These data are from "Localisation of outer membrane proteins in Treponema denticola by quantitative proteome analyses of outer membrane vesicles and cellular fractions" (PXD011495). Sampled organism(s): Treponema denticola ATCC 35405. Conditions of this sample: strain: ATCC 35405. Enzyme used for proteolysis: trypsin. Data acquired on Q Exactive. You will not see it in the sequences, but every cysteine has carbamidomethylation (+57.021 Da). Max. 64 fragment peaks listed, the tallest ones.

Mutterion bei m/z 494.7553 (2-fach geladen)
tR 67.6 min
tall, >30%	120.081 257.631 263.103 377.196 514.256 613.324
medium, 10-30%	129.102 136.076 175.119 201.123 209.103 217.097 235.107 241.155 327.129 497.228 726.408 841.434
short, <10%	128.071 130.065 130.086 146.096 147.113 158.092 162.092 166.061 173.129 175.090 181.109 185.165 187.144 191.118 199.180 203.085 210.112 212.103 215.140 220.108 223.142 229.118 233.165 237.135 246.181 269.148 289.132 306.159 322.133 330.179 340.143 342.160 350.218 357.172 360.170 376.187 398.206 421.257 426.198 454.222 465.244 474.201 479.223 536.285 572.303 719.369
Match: FDLVHAMR, 99%
Formula: C44H69N13O11S
Explained intensity: 71%
Cleavages seen: 7 of 7
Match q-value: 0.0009
Neutral mass: 987.496 Da
Cleavage: one end was not made by the enzyme
Residues whose order the peaks leave open: none
Peak annotations:
- y(1), 175.119
- y(2), 306.159
- y(3), 377.196
- y(4), 514.256
- y(4)²⁺, 257.631
- y(5), 613.324
- y(6), 726.408
- y(7), 841.434
- b(2), 263.103
- b(3), 376.187
- y(1)-NH3, 158.092
- y(2)-NH3, 289.132
- y(3)-NH3, 360.170
- y(4)-NH3, 497.228
- a(2), 235.107
- AM-CO internal, 175.090
- HA-CO internal, 181.109
- DL-CO internal, 201.123
- AM internal, 203.085
- HA internal, 209.103
- DL internal, 229.118
- VH internal, 237.135
- HAM internal, 340.143
- LVH internal, 350.218
- LVHA internal, 421.257
- DLVH internal, 465.244
- imm. F, 120.081